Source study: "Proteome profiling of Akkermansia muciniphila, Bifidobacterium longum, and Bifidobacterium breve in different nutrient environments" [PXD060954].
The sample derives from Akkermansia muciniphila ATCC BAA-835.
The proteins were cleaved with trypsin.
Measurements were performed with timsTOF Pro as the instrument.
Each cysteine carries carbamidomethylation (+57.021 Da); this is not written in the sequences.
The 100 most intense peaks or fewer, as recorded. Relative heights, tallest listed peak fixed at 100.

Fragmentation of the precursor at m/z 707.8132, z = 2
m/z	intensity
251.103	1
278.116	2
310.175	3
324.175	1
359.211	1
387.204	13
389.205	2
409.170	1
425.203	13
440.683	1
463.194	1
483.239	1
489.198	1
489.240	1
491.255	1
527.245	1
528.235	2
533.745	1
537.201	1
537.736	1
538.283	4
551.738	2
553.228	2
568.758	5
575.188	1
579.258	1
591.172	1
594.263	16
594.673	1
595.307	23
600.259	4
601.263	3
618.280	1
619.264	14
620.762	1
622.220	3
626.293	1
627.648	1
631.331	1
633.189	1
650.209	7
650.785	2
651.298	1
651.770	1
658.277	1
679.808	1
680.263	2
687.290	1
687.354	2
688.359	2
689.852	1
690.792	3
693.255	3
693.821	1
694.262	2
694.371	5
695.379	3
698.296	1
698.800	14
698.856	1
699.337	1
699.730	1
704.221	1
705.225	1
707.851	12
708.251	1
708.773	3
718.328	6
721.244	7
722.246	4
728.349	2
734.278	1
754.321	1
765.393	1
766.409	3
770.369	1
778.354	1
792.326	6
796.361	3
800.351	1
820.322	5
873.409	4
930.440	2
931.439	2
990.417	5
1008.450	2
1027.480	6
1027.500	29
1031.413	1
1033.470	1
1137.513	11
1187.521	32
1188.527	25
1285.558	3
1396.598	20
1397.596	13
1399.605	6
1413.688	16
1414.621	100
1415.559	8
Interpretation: no confident match
Measured neutral mass: 1413.612 Da